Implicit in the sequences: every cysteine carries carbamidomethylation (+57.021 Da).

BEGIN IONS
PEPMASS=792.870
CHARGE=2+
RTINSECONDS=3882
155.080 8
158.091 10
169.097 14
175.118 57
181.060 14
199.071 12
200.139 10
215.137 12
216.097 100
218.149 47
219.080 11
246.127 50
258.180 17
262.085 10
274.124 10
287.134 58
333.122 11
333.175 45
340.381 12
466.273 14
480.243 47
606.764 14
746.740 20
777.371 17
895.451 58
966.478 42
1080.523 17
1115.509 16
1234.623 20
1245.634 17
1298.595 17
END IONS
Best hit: SQAAM[+15.9949]NATNTVFDAK
Conf.: 99%
Elemental formula: C65H105N19O25S | Bond coverage: 8 of 14 | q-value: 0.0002 | Measured neutral mass: 1583.725 Da | Order not shown by the fragments: S1-Q2, A4-M5, T8-V11, A14-K15
Explained peaks: 218.149 = y2; 333.175 = y3; 480.243 = y4; 895.451 = y8; 966.478 = y9; 1080.523 = y10; 1298.595 = y12; 216.097 = b2; 287.134 = b3; 200.139 = y2-H2O; 777.371 = y7-NH3; 199.071 = b2-NH3; 219.080 = AM[+15.9949] internal; 262.085 = M[+15.9949]N internal; 333.122 = AM[+15.9949]N internal

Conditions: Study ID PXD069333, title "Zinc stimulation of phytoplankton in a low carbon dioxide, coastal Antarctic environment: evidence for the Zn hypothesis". The sample: organism: marine phytoplankton community (marine metagenome); material: seawater particulate biomass on GFF filter; setting: coastal Antarctic surface ocean, shipboard incubation. The sample was digested using trypsin. The mass spectrometer used for acquisition was Orbitrap Fusion.